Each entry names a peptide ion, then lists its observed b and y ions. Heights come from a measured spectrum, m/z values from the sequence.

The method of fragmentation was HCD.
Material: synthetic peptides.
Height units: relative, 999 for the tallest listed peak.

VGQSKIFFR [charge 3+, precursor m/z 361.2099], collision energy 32
157.097 [59] (b2)
175.119 [301] (y1)
235.132 [3] (y3 2+)
285.156 [15] (b3)
291.674 [3] (y4 2+)
322.187 [219] (y2)
355.721 [56] (y5 2+)
372.188 [6] (b4)
399.237 [83] (y6 2+)
454.255 [154] (b8 2+)
463.266 [10] (y7 2+)
469.256 [943] (y3)
491.777 [221] (y8 2+)
500.283 [4] (b5)
582.340 [999] (y4)
613.367 [3] (b6)
710.435 [290] (y5)
797.467 [686] (y6)

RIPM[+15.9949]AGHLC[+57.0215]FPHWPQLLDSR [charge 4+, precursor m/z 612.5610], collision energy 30
175.119 [37] (y1)
262.151 [728] (y2)
377.178 [50] (y3)
390.203 [177] (b7 2+)
414.732 [575] (y7 2+)
446.745 [72] (b8 2+)
478.569 [271] (b12 3+)
490.262 [91] (y4)
507.772 [107] (y8 2+)
526.760 [119] (b9 2+)
540.596 [163] (b13 3+)
572.947 [49] (b14 3+)
585.318 [120] (b5)
600.294 [294] (b10 2+)
602.635 [36] (y14 3+)
603.346 [207] (y5)
615.633 [82] (b15 3+)
624.828 [53] (y10 2+)
642.339 [62] (b6)
648.821 [70] (b11 2+)
653.327 [40] (b16 3+)
717.350 [653] (b12 2+)
729.364 [214] (b18 3+)
731.405 [114] (y6)
764.379 [44] (y19 3+)
778.377 [140] (y12 2+)
779.398 [85] (b7)
810.390 [119] (b13 2+)
828.457 [999] (y7)
834.919 [71] (y13 2+)
979.487 [61] (b16 2+)
1014.537 [74] (y8)
1199.581 [59] (b10)

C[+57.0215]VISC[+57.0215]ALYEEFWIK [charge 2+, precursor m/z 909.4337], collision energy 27
147.113 [63] (y1)
260.106 [999] (b2)
260.197 [94] (y2)
373.190 [340] (b3)
446.276 [136] (y3)
460.222 [96] (b4)
593.345 [114] (y4)
620.253 [29] (b5)
679.826 [31] (y10 2+)
722.387 [97] (y5)
779.884 [30] (y12 2+)
804.374 [57] (b7)
851.430 [195] (y6)
967.438 [33] (b8)
1014.493 [360] (y7)
1096.480 [25] (b9)
1127.577 [236] (y8)
1198.614 [237] (y9)
1225.523 [18] (b10)
1358.645 [197] (y10)
1372.591 [21] (b11)
1445.677 [489] (y11)
1558.761 [267] (y12)

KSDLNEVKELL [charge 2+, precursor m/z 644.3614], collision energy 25
132.102 [54] (y1)
216.134 [44] (b2)
245.186 [202] (y2)
331.161 [75] (b3)
374.229 [42] (y3)
444.245 [47] (b4)
457.751 [16] (b8 2+)
502.324 [149] (y4)
522.272 [478] (b9 2+)
558.288 [22] (b5)
578.814 [999] (b10 2+)
601.392 [88] (y5)
687.331 [115] (b6)
730.435 [25] (y6)
786.399 [384] (b7)
844.477 [51] (y7)
914.494 [204] (b8)
957.562 [43] (y8)
1043.537 [153] (b9)
1072.589 [47] (y9)
1156.621 [18] (b10)
1159.620 [111] (y10)

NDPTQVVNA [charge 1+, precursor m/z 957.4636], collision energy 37
204.098 [260] (y2)
230.077 [999] (b2)
303.166 [106] (y3)
327.130 [607] (b3)
428.178 [414] (b4)
556.236 [682] (b5)
655.305 [682] (b6)
754.373 [90] (b7)